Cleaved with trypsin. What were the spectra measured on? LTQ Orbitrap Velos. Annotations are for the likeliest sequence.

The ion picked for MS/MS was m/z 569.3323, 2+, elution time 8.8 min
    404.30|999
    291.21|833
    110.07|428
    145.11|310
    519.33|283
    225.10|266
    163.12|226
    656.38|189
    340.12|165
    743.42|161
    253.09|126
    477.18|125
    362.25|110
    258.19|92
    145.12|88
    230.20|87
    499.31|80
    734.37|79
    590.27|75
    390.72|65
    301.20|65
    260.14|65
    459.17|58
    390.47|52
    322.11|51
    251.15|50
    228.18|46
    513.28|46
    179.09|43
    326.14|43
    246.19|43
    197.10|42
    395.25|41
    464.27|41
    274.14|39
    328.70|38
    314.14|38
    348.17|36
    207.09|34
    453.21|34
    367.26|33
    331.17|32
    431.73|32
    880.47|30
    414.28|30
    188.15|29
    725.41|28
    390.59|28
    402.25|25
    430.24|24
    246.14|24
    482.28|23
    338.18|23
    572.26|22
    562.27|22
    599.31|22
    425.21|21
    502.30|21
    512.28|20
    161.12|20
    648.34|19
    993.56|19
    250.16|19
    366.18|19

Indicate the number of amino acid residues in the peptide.
7 residues in total.

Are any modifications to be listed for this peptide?
Yes, modified as follows: an iTRAQ 4-plex tag on the N-terminus and an iTRAQ 4-plex tag on K7.

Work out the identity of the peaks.
- 291.21: y1 +K[iTRAQ4plex]
- 404.30: y2 +I
- 519.33: y3 +D
- 656.38: y4 +H
- 328.70: y4++
- 743.42: y5 +S
- 880.47: y6 +H
- 258.19: b1 +[iTRAQ4plex]-L
- 395.25: b2 +H
- 482.28: b3 +S
- 734.37: b5 +HD
- 502.30: y3-NH3
- 725.41: y5-H2O
- 431.73: y6-H2O++
- 464.27: b3-H2O
- 230.20: a1
- 367.26: a2
- 197.10: int. HS-CO
- 207.09: int. HS-H2O
- 225.10: int. HS
- 253.09: int. HD
- 322.11: int. SHD-H2O
- 340.12: int. SHD
- 366.18: int. HDI
- 453.21: int. SHDI
- 477.18: int. HSHD
- 110.07: imm. H

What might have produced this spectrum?
[iTRAQ4plex]-LHSHDIK[iTRAQ4plex] (0.99)

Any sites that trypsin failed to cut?
No missed cleavages.

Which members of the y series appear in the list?
y1, y2, y3, y4, y5 and y6.

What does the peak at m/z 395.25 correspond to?
m/z 395.25 represents b2, namely the first 2 residues (LH), charge 1+.

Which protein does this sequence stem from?
Stromal cell-derived factor 2-like protein 1 (SDF2L1, Q9HCN8), residues 53 to 59.